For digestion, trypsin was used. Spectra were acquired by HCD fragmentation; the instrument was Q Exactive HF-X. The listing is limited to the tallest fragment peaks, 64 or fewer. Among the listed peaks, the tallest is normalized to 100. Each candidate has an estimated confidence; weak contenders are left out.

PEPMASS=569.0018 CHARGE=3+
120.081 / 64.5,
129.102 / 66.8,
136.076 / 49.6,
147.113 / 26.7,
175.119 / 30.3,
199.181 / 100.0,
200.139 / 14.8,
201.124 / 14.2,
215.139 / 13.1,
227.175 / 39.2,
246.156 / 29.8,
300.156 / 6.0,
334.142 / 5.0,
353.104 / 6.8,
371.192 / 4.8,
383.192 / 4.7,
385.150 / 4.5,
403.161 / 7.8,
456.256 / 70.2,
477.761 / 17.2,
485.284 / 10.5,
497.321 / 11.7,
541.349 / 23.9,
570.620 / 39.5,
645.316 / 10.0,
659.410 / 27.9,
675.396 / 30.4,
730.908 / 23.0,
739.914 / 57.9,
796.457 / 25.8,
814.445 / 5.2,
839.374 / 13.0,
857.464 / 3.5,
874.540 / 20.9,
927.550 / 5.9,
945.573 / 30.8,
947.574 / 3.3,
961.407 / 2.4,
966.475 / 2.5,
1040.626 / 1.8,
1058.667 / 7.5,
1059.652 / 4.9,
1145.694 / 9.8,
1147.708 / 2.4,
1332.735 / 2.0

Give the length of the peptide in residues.
It has 16 residues.

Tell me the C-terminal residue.
Lysine, K.

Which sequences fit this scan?
ILEGFSLASKPLSSKK - 0.99

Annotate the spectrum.
y1 147.113, y6 659.410, y8 874.540, y9 945.573, y10 1058.667, y11 1145.694, y13++ 675.396, y14++ 739.914, y15++ 796.457, b2 227.175, y1-H2O 129.102, y14-H2O++ 730.908, a2 199.181, SL internal 201.124, LEG internal 300.156, EGF internal 334.142, immonium F 120.081

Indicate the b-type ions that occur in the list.
b2.

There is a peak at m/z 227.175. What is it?
m/z 227.175, ion b2, the first 2 residues (IL), charge 1+.

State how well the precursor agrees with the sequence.
The theoretical value, m/z 569.0013, yields a relative error of +0.8 ppm.

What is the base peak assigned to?
The m/z 199.181 peak is a2, meaning the first 2 residues (IL), charge 1+, minus CO.